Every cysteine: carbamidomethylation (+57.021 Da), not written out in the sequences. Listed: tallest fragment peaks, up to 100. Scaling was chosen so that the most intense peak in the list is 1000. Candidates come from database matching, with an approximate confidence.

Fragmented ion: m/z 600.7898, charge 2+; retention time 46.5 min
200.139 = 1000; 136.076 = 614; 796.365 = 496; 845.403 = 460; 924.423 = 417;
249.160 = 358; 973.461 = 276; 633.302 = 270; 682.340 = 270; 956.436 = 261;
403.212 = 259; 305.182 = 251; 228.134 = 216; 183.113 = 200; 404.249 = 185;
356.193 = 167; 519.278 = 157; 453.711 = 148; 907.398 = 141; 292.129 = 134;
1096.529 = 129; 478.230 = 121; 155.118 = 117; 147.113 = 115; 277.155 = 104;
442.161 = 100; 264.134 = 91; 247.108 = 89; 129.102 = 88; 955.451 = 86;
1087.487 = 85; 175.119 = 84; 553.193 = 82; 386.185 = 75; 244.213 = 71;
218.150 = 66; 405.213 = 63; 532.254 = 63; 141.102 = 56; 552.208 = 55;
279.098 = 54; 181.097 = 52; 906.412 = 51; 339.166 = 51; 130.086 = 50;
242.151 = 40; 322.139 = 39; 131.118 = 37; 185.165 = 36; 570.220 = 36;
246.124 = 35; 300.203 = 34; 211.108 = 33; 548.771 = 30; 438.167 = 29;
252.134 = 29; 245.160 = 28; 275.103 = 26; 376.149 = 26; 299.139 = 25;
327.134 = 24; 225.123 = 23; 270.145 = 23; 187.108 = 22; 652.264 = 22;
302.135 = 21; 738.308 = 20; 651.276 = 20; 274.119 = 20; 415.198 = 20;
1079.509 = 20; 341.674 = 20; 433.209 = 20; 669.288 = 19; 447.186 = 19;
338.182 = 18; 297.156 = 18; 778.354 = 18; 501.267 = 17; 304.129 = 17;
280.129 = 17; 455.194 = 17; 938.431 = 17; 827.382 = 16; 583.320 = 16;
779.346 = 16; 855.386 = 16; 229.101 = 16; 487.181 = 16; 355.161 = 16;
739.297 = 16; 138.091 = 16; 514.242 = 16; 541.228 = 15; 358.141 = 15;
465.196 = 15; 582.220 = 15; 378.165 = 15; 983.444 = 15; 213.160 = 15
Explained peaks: 136.076 (immonium Y); 796.365 (y6); 924.423 (y7); 249.160 (a2); 633.302 (y5); 403.212 (y3); 453.711 (y7-H2O++); 907.398 (y7-NH3); 277.155 (b2); 1087.487 (y8); 175.119 (y1); 386.185 (y3-NH3); 405.213 (b3); 532.254 (y4); 906.412 (y7-H2O); 778.354 (y6-H2O); 455.194 (int(YQY)); 779.346 (y6-NH3); 514.242 (y4-H2O); 358.141 (int(EPM))
First choice: LYQYTEPMR
Confidence in the match: high, 99%
Modifications: none; Molecular formula: C54H81N13O16S; Mass error: +0.5 ppm; Bond coverage: 7 of 8; Order not fixed by the main ion series: P7-M8

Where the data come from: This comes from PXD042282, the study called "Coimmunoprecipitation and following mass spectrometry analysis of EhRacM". The sample was obtained from Entamoeba histolytica HM-1:IMSS. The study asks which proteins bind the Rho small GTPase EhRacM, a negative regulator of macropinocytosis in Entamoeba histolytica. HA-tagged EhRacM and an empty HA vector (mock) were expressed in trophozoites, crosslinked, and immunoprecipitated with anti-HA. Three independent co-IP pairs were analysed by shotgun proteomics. Conditions of this sample: strain: HM-1:IMSS; material: trophozoites; genotype: empty vector (pEhEx-HA mock); treatment: DSP crosslinking; medium: BIS medium; extract: anti-HA co-immunoprecipitation eluate. For digestion, trypsin was used. Instrument: Orbitrap Fusion Lumos.